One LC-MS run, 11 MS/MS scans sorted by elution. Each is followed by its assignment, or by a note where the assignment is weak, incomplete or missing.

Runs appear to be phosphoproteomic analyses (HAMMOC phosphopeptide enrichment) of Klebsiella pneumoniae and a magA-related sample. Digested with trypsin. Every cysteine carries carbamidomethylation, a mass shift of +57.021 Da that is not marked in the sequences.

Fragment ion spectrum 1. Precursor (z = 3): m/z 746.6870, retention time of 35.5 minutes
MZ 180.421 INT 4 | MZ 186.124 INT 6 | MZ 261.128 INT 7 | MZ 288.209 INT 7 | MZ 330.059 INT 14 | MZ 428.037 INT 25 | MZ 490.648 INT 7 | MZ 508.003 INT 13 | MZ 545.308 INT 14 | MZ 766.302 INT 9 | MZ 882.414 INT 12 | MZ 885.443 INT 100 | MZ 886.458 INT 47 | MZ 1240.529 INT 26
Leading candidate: AAM(+15.99)GKPSVDDHDIPQDEQLR
Match probability: 0.60
Identified fragments:
- 186.12: int(GK)
- 545.31: y4
- 882.41: y15(2+)
- 885.44: y7
- 1240.53: b12

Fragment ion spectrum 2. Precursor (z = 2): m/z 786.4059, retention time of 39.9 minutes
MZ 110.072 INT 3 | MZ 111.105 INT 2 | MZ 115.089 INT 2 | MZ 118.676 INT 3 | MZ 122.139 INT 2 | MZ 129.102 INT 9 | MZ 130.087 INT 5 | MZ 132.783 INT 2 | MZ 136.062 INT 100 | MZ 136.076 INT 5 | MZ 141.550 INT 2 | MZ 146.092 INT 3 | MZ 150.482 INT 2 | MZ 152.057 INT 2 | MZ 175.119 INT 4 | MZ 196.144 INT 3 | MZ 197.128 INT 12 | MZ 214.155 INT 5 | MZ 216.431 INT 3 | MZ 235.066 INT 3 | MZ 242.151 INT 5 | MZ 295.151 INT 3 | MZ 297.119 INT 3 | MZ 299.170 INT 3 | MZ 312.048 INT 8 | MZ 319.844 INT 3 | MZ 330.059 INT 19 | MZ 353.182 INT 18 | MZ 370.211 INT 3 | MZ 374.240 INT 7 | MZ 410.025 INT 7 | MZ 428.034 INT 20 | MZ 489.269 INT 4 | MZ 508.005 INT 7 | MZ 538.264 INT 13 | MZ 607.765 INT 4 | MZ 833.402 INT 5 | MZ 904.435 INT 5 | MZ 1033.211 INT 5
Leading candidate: QLQQGLAAASDDNLK
Match probability: 0.90
Elemental formula: C65H110N20O25
Identified fragments:
- 129.10: y1-18
- 130.09: y1-17
- 214.16: a2
- 242.15: b2
- 299.17: int(QGL)
- 353.18: b3-17
- 370.21: b3
- 374.24: y3
- 489.27: y4
- 538.26: b5-17
- 833.40: y8
- 904.44: y9

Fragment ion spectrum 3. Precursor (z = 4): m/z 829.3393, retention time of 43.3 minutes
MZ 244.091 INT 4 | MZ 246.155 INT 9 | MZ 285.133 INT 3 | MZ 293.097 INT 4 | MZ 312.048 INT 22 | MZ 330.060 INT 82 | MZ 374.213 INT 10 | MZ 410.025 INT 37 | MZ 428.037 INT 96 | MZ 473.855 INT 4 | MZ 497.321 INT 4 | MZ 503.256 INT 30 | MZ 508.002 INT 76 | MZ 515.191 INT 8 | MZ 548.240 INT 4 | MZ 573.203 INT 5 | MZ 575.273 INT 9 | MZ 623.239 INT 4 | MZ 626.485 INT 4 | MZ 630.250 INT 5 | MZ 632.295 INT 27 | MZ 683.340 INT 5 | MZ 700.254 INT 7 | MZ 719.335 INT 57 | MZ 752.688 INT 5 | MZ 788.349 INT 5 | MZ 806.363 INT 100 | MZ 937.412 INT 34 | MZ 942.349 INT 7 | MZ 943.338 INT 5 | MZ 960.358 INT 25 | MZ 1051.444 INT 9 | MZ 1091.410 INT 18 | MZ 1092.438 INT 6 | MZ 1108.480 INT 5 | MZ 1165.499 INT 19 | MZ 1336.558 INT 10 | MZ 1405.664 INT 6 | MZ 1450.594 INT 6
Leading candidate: NASNDQSGEGMLGAGTGMDANGNGGNMSSEEQAR
Match probability: 0.90
Elemental formula: C124H200N44O57S3
Identified fragments:
- 244.09: int(DQ)
- 246.16: y2
- 374.21: y3
- 503.26: y4
- 630.25: b6
- 632.30: y5
- 700.25: b7-17
- 719.34: y6
- 788.35: y7-18
- 806.36: y7
- 937.41: y8
- 942.35: b10-18
- 943.34: b10-17
- 960.36: b10
- 1051.44: y9
- 1091.41: b11
- 1108.48: y10
- 1165.50: y11
- 1336.56: y13
- 1450.59: y14

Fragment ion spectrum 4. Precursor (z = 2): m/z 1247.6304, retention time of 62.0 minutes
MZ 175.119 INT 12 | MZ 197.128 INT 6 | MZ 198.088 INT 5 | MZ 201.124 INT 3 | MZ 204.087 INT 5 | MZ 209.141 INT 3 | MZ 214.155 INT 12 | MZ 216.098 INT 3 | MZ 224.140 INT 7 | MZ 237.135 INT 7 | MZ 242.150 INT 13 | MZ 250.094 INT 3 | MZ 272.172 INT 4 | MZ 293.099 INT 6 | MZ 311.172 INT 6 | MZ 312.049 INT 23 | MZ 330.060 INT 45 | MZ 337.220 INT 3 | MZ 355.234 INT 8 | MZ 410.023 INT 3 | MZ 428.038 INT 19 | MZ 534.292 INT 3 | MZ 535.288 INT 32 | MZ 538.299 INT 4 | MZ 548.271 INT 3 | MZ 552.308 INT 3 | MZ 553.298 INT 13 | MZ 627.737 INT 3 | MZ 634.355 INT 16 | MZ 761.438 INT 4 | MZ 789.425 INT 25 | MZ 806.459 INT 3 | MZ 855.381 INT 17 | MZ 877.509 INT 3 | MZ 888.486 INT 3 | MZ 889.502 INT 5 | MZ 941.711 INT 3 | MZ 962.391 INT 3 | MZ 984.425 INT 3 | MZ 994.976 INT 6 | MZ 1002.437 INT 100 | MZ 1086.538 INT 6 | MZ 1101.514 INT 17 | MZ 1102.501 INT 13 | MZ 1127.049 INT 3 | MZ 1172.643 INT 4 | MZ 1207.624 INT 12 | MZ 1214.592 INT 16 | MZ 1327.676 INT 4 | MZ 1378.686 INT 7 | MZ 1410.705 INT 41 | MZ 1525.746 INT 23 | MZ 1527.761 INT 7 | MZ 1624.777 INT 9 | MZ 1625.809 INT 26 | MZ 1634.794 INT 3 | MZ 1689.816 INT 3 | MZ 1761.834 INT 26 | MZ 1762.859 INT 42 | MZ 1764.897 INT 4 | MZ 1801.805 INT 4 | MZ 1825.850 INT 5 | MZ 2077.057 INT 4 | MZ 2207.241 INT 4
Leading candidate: QLINTVHVDM(+15.99)LIVPLRDEEDE
Match probability: 0.90
Elemental formula: C107H176N28O38S
Identified fragments:
- 214.16: a2
- 224.14: b2-18
- 242.15: b2
- 337.22: b3-18
- 355.23: b3
- 552.31: b5-18
- 553.30: b5-17
- 789.43: b7-17
- 806.46: b7
- 888.49: b8-17
- 984.43: y8-18
- 1002.44: y8
- 1101.51: y9
- 1127.05: y19(2+)
- 1214.59: y10
- 1327.68: y11
- 1410.71: y12-64
- 1525.75: y13-64
- 1825.85: y15

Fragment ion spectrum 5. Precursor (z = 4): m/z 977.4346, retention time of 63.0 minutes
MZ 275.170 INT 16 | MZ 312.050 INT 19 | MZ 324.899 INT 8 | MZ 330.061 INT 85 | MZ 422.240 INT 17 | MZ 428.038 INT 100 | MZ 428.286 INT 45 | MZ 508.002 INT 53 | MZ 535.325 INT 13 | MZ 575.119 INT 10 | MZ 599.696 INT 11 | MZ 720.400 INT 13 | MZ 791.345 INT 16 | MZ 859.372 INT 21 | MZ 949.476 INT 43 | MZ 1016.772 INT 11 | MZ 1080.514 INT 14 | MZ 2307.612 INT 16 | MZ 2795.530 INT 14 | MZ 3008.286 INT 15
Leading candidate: TGYSYWHHIYTDGYYQQGYSLGDAMGGDGQLFAGK
Match probability: 0.60
Identified fragments:
- 275.17: y3
- 422.24: y4
- 535.33: y5
- 720.40: y7
- 791.35: b13(2+)
- 949.48: y10
- 1080.51: y11

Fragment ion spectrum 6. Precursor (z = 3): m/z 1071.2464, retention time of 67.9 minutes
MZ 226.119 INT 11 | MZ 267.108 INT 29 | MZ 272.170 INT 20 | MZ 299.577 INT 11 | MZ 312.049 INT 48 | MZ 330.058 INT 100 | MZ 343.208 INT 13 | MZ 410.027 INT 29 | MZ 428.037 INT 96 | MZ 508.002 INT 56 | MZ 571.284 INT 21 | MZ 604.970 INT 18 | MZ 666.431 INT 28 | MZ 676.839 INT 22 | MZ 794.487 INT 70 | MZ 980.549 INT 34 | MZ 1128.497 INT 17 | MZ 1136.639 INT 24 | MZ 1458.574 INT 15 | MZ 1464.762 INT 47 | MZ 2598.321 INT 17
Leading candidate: HEGPLGAGHLGDLPLLVVNDAGVADQPIIAPR
Match probability: 0.90
Elemental formula: C143H231N41O43
Identified fragments:
- 267.11: b2
- 272.17: y2
- 343.21: y3
- 666.43: y6
- 794.49: y7
- 980.55: y9
- 1136.64: y11
- 1464.76: b15

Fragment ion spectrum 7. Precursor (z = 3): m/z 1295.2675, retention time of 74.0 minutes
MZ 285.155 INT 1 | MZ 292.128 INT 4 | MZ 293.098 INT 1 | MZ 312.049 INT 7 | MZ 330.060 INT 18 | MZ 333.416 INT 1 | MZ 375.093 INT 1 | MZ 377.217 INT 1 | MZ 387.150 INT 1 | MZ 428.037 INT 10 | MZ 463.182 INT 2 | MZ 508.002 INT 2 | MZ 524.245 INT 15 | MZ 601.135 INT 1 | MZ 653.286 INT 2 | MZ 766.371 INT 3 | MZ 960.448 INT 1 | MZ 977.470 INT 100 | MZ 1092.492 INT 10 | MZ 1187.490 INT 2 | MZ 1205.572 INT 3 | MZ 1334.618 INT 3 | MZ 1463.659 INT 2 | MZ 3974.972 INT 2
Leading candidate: AYGINDVQDIVHNPSYDMLFQEELDPNLEGYER
Match probability: 0.90
Elemental formula: C171H251N43O59S
Identified fragments:
- 285.16: int(GIN)
- 292.13: b3
- 387.15: int(QEE)
- 463.18: int(PSYD)
- 524.25: y4
- 653.29: y5
- 766.37: y6
- 960.45: y8-17
- 977.47: y8
- 1092.49: y9
- 1205.57: y10
- 1334.62: y11
- 1463.66: y12

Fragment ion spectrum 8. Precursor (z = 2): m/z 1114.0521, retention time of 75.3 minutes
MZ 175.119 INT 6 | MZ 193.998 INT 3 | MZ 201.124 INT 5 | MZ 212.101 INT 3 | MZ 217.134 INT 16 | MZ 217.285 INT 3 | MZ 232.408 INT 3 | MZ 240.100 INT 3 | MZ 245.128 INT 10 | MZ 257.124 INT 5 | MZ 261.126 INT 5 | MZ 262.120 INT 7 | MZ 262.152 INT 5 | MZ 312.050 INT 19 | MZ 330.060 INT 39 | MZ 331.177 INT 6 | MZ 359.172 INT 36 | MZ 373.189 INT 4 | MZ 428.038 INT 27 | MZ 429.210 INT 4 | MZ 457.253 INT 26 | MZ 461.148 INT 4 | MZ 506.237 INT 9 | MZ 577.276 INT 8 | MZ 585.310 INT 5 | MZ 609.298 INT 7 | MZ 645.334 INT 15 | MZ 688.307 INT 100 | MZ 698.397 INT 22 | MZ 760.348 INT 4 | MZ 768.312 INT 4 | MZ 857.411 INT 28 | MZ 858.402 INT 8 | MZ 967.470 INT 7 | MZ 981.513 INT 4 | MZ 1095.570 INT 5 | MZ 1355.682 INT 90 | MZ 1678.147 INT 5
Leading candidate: (-17.03)-QAPFNFALPYNPADIQPNAR
Match probability: 0.90
Elemental formula: C103H147N27O29
Identified fragments:
- 175.12: y1
- 217.13: int(PF-28)
- 245.13: int(PF)
- 261.13: int(PY)
- 262.12: b3-18
- 359.17: int(PFN)
- 457.25: y4
- 506.24: int(PFNF)
- 577.28: int(PFNFA)
- 585.31: y5
- 688.31: b6
- 698.40: y6
- 981.51: y9
- 1095.57: y10
- 1355.68: y12

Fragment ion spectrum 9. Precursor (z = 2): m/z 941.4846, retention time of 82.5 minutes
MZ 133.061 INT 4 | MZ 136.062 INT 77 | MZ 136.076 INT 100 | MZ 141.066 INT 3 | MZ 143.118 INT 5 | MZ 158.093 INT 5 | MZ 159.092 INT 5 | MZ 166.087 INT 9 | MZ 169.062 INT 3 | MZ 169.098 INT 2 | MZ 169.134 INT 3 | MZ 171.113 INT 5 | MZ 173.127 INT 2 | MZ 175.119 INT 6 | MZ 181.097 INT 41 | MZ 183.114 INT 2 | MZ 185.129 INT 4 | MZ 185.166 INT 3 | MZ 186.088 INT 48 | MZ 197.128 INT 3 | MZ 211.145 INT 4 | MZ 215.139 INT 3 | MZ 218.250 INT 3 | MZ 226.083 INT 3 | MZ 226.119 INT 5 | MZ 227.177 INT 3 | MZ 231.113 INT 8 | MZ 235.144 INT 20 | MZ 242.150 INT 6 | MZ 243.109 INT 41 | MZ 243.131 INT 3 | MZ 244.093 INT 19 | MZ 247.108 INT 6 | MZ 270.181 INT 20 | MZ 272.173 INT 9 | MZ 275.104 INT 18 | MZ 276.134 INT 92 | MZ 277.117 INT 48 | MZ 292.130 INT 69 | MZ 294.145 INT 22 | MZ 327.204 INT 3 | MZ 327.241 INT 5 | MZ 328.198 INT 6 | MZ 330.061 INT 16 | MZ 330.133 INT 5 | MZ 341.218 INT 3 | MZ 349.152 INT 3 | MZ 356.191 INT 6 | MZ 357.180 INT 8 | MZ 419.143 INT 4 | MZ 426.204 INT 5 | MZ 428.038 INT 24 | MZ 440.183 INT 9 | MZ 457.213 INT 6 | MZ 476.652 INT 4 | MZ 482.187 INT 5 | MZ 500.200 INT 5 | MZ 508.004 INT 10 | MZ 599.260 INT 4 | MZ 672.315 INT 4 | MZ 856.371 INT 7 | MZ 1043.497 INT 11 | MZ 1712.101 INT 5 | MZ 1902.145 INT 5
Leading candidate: NAGISTDDVVALGLVYQF
Match probability: 0.90
Elemental formula: C85H132N20O28
Identified fragments:
- 136.08: immonium Y
- 158.09: a2
- 166.09: y1
- 169.06: b2-17
- 186.09: b2
- 226.08: b3-17
- 242.15: int(AGI)
- 243.11: b3
- 270.18: int(VVA)
- 276.13: y2-18
- 277.12: y2-17
- 294.15: y2
- 328.20: a4
- 330.13: int(DDV)
- 341.22: int(VALG)
- 356.19: b4
- 419.14: int(STDD)
- 426.20: b5-17
- 440.18: y3-17
- 457.21: y3
- 856.37: b9-17
- 1043.50: b11

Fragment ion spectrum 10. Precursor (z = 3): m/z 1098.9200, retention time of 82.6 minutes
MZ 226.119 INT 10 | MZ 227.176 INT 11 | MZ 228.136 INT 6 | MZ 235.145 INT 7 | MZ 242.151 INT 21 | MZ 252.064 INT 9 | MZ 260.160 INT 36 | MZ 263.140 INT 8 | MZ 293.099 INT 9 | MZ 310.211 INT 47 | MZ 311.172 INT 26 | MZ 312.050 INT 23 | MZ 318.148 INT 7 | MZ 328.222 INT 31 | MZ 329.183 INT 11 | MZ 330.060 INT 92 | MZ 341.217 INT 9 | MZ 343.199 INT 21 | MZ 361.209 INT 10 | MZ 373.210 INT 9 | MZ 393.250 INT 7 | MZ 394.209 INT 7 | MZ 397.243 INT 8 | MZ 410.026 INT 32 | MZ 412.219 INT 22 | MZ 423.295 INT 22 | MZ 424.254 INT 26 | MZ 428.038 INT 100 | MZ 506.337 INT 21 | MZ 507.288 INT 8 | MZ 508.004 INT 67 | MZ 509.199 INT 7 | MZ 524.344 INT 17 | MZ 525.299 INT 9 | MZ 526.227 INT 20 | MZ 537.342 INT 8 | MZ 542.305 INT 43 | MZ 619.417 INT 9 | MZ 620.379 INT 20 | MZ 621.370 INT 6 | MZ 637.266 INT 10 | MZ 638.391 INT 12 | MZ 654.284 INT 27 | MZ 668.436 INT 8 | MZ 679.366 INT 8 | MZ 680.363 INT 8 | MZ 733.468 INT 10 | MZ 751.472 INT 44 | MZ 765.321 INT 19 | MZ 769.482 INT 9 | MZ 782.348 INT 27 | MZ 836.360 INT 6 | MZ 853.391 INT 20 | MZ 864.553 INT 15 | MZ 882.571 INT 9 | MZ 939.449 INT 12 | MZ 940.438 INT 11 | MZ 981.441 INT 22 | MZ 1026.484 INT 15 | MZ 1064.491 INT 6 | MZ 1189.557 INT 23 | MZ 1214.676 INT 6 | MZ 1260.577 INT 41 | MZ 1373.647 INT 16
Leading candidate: LLTLQVTLPADNQQQAQTEAESIINTLTIQ
Match probability: 0.60
Identified fragments:
- 227.18: b2
- 242.15: y2-18
- 260.16: y2
- 310.21: b3-18
- 311.17: int(QVT-18)
- 328.22: b3
- 329.18: int(QVT)
- 341.22: int(LQV)
- 343.20: y3-18
- 361.21: y3
- 423.30: b4-18
- 526.23: int(PADNQ)
- 654.28: int(PADNQQ)
- 668.44: b6
- 751.47: b7-18
- 769.48: b7
- 864.55: b8-18
- 882.57: b8

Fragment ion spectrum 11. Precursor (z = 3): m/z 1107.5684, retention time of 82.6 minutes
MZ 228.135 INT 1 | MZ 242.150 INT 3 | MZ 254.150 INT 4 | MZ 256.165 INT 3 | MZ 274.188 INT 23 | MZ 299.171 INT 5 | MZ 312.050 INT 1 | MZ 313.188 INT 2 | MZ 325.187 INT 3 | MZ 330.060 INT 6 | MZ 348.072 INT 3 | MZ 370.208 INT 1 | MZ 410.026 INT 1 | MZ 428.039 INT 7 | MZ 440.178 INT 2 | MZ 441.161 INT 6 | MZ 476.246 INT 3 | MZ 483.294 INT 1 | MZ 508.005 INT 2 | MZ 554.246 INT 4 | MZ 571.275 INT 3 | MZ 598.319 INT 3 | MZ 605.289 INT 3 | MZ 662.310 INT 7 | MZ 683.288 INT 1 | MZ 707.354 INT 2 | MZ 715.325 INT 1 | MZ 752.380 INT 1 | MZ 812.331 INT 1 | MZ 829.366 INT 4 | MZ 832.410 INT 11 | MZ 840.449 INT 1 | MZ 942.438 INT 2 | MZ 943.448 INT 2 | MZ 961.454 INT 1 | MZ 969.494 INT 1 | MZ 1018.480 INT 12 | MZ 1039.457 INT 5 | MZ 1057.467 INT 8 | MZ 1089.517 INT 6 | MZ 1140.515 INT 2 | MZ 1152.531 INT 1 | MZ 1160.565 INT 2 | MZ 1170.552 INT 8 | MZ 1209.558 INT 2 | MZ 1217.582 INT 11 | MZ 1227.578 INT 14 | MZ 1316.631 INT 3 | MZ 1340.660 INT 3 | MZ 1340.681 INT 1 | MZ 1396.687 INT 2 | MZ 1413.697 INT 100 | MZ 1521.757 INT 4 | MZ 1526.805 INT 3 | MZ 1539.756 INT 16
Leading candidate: QVDDLEELDIGIQALAAIPVGAAGEGIGESDVR
Match probability: 0.70
Other possibilities: QVDDLEELDIGIQAIAAIPVGAAGEGIGESDVR - 0.25
The I/L forms fit the peaks equally well.
Identified fragments under the best match:
- 228.14: b2
- 242.15: int(IQ)
- 254.15: int(PVG)
- 256.17: int(ALA)
- 274.19: y2
- 299.17: int(GIQ)
- 313.19: int(IQA)
- 325.19: int(PVGA)
- 370.21: int(GIQA)
- 440.18: b4-18
- 441.16: b4-17
- 476.25: y4
- 554.25: b5-17
- 571.28: b5
- 605.29: y5
- 662.31: y6
- 683.29: b6-17
- 707.35: y15(2+)
- 812.33: b7-17
- 829.37: b7
- 832.41: y8
- 942.44: b8
- 943.45: y9-18
- 961.45: y9
- 1018.48: y10
- 1039.46: b9-18
- 1057.47: b9
- 1089.52: y11
- 1152.53: b10-18
- 1160.57: y12
- 1170.55: b10
- 1209.56: b11-18
- 1217.58: y13
- 1227.58: b11
- 1316.63: y14
- 1340.66: b12
- 1396.69: y15-17
- 1413.70: y15
- 1521.76: b14-18
- 1539.76: b14